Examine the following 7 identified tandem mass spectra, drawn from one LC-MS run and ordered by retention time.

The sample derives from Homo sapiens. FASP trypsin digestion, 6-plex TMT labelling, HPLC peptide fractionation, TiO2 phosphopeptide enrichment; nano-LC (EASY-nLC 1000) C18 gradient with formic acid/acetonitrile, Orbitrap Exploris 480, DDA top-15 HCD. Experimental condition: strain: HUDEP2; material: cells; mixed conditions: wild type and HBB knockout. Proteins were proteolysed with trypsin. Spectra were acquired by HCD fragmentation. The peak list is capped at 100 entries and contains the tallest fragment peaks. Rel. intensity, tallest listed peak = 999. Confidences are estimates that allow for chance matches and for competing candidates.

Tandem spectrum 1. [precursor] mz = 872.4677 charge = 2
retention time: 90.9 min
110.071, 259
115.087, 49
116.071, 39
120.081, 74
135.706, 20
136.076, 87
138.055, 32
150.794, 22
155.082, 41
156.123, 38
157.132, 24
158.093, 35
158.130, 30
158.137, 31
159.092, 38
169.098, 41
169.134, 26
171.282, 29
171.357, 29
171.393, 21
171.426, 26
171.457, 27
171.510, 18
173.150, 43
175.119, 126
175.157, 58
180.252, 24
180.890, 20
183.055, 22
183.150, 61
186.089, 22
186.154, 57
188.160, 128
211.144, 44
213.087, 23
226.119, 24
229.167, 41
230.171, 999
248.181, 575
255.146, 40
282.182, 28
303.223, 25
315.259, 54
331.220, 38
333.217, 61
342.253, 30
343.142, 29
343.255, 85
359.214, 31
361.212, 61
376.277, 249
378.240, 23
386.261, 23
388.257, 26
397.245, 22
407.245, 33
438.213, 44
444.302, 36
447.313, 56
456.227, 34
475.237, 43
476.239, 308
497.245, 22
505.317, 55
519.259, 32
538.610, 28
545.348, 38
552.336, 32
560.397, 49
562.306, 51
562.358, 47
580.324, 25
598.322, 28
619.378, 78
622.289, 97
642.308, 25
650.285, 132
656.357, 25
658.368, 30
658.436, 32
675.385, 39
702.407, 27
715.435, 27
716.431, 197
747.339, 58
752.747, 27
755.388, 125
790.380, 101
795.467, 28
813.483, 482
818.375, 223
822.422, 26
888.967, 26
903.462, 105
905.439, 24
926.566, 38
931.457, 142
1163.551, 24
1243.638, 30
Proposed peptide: [+229.1629]-MDC[+71.0371]PALPPGWK[+229.1629] 0.90
Fragment matches: 230.171 [cleaved tag], 813.483 [y5], 476.239 [b2], 376.277 [y1], 818.375 [b5], 716.431 [y4], 931.457 [b6], 650.285 [b3], 903.462 [a6], 790.380 [a5], 622.289 [a3], 619.378 [y3], 361.212 [b1], 333.217 [a1], 747.339 [b4], 562.358 [y2], 438.213 [int. PPGW], 926.566 [y6], 159.092 [imm(W)], 456.227 [int. C[+71.0371]PAL], 407.245 [y5++], 343.142 [int. C[+71.0371]PA], 282.182 [int. PAL]

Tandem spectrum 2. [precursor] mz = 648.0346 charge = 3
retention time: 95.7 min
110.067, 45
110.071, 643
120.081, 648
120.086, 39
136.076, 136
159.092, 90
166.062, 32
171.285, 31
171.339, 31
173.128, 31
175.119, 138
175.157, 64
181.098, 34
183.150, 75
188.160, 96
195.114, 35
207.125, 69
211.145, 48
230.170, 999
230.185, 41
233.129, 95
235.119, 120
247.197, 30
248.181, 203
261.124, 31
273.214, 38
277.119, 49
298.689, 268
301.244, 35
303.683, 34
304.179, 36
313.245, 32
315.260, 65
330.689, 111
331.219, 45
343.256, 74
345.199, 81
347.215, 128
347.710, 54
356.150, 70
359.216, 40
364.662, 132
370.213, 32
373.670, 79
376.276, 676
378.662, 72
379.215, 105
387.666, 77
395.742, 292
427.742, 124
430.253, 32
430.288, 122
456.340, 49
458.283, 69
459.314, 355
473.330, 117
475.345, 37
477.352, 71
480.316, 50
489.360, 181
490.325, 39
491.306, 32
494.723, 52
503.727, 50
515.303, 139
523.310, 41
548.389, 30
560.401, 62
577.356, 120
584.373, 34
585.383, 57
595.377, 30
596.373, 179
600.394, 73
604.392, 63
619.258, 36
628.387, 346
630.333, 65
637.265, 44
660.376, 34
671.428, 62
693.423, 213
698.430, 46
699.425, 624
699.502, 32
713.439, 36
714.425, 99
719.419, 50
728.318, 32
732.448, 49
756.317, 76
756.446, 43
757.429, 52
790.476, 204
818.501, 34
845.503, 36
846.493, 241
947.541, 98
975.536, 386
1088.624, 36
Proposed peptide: [TMT6plex]-DLGLAFEIPPHM[Oxidation]K[TMT6plex] 0.99
PTMs: a TMT 6/10/11-plex tag on the N-terminus, oxidation on M12 and a TMT 6/10/11-plex tag on K13
Error: +1.0 ppm
Share of listed intensity explained: 64%
Cleavages seen: 12 of 12
Fragment matches: 230.170 [cleaved tag], 376.276 [y1], 120.081 [imm(F)], 110.071 [imm(H)], 699.425 [b5], 975.536 [b7], 459.314 [y2-CH4SO], 628.387 [b4], 395.742 [y5-CH4SO++], 298.689 [y3-CH4SO++], 846.493 [b6], 693.423 [y4-CH4SO], 790.476 [y5-CH4SO], 596.373 [y3-CH4SO], 515.303 [b3], 347.215 [y4-CH4SO++], 427.742 [y5++], 430.288 [a2], 330.689 [y3++], 379.215 [y4++], 947.541 [a7], 345.199 [b1], 600.394 [a4], 458.283 [b2], 671.428 [a5], 757.429 [y4], 523.310 [y2], 1088.624 [b8], 660.376 [y3], 818.501 [a6]

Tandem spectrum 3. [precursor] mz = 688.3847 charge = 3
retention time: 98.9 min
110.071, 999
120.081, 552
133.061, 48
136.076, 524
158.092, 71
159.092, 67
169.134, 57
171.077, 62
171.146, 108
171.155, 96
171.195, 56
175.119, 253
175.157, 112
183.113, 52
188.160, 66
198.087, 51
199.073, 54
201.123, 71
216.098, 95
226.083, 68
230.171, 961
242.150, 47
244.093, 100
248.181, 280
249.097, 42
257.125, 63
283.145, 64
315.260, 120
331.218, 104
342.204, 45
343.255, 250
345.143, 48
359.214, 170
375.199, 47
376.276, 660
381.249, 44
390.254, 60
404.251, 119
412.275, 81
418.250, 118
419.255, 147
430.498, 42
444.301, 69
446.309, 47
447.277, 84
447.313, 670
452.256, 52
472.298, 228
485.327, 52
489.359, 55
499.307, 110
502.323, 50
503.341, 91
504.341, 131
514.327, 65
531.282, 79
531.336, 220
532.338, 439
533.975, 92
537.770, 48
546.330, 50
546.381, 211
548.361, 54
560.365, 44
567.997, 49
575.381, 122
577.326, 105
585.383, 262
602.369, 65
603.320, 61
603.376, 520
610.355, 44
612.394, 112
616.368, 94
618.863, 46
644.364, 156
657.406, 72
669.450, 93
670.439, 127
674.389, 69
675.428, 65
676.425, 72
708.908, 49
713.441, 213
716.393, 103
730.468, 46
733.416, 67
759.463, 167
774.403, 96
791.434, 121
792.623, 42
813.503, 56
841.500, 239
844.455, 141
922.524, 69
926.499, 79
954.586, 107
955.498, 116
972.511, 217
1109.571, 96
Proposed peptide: [TMT6plex]-EILQQLHQQLVEAER 0.99
PTMs: a TMT 6/10/11-plex tag on the N-terminus
Error: -2.5 ppm
Share of listed intensity explained: 32%
Cleavages seen: 11 of 14
Fragment matches: 110.071 [imm(H)], 230.171 [cleaved tag], 585.383 [b3], 175.119 [y1], 841.500 [b5], 472.298 [b2], 972.511 [y8], 713.441 [b4], 359.214 [b1], 844.455 [y7], 954.586 [b6], 331.218 [a1], 716.393 [y6], 1109.571 [y9], 158.092 [y1-NH3], 674.389 [b9++], 444.301 [a2], 813.503 [a5], 546.330 [b7++], 375.199 [y3], 342.204 [int. LVE], 610.355 [b8++]

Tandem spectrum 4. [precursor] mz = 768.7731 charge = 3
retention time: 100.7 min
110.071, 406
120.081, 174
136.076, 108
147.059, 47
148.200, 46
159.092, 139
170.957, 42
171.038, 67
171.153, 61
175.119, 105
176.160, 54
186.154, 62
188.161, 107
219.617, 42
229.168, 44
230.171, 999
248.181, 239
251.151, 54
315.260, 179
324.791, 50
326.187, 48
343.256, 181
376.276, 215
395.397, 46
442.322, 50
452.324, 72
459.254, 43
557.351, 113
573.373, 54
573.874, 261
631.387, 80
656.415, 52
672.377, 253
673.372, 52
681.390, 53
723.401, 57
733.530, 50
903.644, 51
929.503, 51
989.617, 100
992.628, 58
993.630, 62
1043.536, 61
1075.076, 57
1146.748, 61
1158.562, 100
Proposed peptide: [TMT6plex]-IVDDWANDGWGLK[TMT6plex]K[TMT6plex] 0.99
PTMs: a TMT 6/10/11-plex tag on the N-terminus, a TMT 6/10/11-plex tag on K13 and a TMT 6/10/11-plex tag on K14
Error: +4.0 ppm
Share of listed intensity explained: 55%
Cleavages seen: 10 of 13
Fragment matches: 230.171 [cleaved tag], 573.874 [y6++], 672.377 [b4], 376.276 [y1], 343.256 [b1], 315.260 [a1], 159.092 [imm(W)], 557.351 [b3], 1158.562 [b8], 631.387 [y7++], 452.324 [y4++], 1146.748 [y6], 1043.536 [b7], 929.503 [b6], 903.644 [y4], 442.322 [b2], 733.530 [y2]

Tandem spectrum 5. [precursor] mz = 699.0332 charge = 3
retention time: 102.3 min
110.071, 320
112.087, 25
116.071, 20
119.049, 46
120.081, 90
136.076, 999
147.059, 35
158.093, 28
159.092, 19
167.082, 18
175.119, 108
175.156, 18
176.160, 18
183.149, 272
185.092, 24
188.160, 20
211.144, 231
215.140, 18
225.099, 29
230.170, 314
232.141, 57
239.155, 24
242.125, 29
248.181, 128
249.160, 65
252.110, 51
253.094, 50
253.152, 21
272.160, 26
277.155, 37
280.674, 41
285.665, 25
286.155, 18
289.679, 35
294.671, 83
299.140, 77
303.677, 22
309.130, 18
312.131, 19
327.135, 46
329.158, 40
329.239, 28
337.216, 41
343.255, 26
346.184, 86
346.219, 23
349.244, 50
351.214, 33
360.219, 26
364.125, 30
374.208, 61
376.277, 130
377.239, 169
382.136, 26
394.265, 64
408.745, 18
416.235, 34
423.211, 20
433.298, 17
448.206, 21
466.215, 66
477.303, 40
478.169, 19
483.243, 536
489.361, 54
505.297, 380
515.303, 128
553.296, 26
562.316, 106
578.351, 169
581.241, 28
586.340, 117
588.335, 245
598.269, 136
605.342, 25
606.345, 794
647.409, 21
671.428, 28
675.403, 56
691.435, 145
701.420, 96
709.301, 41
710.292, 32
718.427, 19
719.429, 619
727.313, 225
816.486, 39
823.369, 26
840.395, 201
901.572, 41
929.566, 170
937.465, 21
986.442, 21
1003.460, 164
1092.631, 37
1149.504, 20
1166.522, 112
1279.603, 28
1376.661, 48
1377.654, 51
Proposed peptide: [TMT6plex]-FQTIPLYYIEDHNGR 0.99
PTMs: a TMT 6/10/11-plex tag on the N-terminus
Error: +1.9 ppm
Share of listed intensity explained: 82%
Cleavages seen: 14 of 14
Fragment matches: 136.076 [imm(Y)], 606.345 [b3], 719.429 [b4], 483.243 [y4], 505.297 [b2], 110.071 [imm(H)], 230.170 [cleaved tag], 183.149 [int. IP-CO], 588.335 [b3-H2O], 211.144 [int. IP], 727.313 [y6], 840.395 [y7], 929.566 [b6], 578.351 [a3], 377.239 [b1], 1003.460 [y8], 691.435 [a4], 598.269 [y5], 1166.522 [y9], 175.119 [y1], 701.420 [b4-H2O], 120.081 [imm(F)], 346.184 [y3], 299.140 [int. YY-CO], 466.215 [y4-NH3], 249.160 [int. LY-CO], 374.208 [int. PLY], 232.141 [y2], 252.110 [int. HN], 1377.654 [y11 isotope], 253.094 [int. DH], 349.244 [a1], 1376.661 [y11], 327.135 [int. YY], 709.301 [y6-H2O], 901.572 [a6], 329.158 [y3-NH3], 477.303 [a2], 816.486 [b5], 1092.631 [b7], 277.155 [int. LY], 710.292 [y6-NH3], 364.125 [int. EDH-H2O], 242.125 [y4++], 225.099 [int. DH-CO], 158.093 [y1-NH3], 581.241 [y5-NH3], 1279.603 [y10], 823.369 [y7-NH3], 382.136 [int. EDH], 112.087 [imm(R-NH3)], 986.442 [y8-NH3], 1149.504 [y9-NH3], 215.140 [int. TI], 309.130 [int. HNG]

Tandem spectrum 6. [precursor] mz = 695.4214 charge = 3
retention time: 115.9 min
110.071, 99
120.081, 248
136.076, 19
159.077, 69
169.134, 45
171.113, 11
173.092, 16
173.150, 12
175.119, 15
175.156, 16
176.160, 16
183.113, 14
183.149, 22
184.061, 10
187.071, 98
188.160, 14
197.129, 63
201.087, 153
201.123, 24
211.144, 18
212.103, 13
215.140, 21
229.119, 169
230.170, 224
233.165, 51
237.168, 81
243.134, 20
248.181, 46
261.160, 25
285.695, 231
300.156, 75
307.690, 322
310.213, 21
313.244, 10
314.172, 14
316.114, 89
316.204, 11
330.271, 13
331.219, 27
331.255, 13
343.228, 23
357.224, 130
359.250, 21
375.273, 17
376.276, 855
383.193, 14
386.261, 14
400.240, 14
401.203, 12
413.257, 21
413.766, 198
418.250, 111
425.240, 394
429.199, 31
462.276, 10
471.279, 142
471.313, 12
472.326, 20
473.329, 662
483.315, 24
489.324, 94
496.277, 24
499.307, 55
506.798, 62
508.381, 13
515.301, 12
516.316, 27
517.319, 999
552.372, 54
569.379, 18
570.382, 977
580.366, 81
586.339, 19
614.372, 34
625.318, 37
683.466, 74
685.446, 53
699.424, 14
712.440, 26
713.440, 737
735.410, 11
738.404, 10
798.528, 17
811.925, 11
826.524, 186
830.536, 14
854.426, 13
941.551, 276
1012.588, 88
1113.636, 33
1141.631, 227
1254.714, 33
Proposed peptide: [TMT6plex]-TSVPVLDAELFIPPK[TMT6plex] 0.99
PTMs: a TMT 6/10/11-plex tag on the N-terminus and a TMT 6/10/11-plex tag on K15
Error: +4.3 ppm
Share of listed intensity explained: 83%
Cleavages seen: 14 of 14
Fragment matches: 517.319 [b3], 570.382 [y3], 376.276 [y1], 713.440 [b5], 473.329 [y2], 425.240 [int. PVLD], 941.551 [b7], 120.081 [imm(F)], 285.695 [y3++], 1141.631 [b9], 230.170 [cleaved tag], 826.524 [b6], 229.119 [int. LD], 201.087 [int. AE], 418.250 [b2], 187.071 [int. DA], 489.324 [a3], 316.114 [int. DAE], 1012.588 [b8], 237.168 [y2++], 300.156 [int. LDA], 683.466 [y4], 159.077 [int. DA-CO], 197.129 [int. VP], 499.307 [b3-H2O], 552.372 [y3-H2O], 685.446 [a5], 233.165 [int. LF-CO], 169.134 [int. VP-CO], 625.318 [int. PVLDAE], 614.372 [b4], 1254.714 [b10], 1113.636 [a9], 429.199 [int. LDAE], 331.219 [b1], 261.160 [int. LF], 496.277 [int. PVLDA], 201.123 [int. LD-CO], 183.149 [int. IP-CO], 310.213 [int. PVL], 359.250 [y1-NH3], 215.140 [int. EL-CO], 243.134 [int. EL], 211.144 [int. IP], 798.528 [a6], 173.092 [int. AE-CO], 400.240 [b2-H2O], 830.536 [y5], 314.172 [int. AEL]

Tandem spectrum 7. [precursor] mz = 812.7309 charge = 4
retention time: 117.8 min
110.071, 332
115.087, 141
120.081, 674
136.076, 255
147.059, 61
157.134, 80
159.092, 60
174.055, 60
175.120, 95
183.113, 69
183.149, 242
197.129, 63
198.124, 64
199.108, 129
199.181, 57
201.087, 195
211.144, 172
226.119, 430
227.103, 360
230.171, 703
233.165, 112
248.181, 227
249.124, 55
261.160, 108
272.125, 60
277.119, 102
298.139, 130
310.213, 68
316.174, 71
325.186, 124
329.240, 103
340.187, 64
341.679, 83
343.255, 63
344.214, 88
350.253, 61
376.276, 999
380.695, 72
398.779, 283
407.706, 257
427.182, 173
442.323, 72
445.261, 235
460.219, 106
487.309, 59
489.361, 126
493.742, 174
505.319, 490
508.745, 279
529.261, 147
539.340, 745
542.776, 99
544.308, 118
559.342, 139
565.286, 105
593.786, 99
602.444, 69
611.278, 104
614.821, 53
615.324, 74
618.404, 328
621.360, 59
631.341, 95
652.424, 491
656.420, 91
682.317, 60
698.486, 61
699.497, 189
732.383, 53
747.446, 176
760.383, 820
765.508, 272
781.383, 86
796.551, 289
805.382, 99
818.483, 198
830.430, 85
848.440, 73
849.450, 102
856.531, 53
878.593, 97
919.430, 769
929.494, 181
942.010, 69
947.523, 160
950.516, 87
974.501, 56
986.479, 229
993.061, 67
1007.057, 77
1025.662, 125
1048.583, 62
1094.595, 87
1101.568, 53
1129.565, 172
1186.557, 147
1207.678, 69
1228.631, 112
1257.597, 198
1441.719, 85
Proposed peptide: [TMT6plex]-VLVDSLVEDDRTLQSLLTPQPPLLK[TMT6plex] 0.90
PTMs: a TMT 6/10/11-plex tag on the N-terminus and a TMT 6/10/11-plex tag on K25
Error: +3.1 ppm
Share of listed intensity explained: 21%
Cleavages seen: 11 of 24
Fragment matches: 376.276 [y1], 230.171 [cleaved tag], 618.404 [y9++], 796.551 [y5], 398.779 [y5++], 699.497 [y4], 489.361 [y2], 329.240 [b1], 656.420 [b4], 950.516 [b15++], 1007.057 [b16++], 442.323 [b2], 942.010 [b15-NH3++], 602.444 [y3], 350.253 [y4++], 856.531 [b6]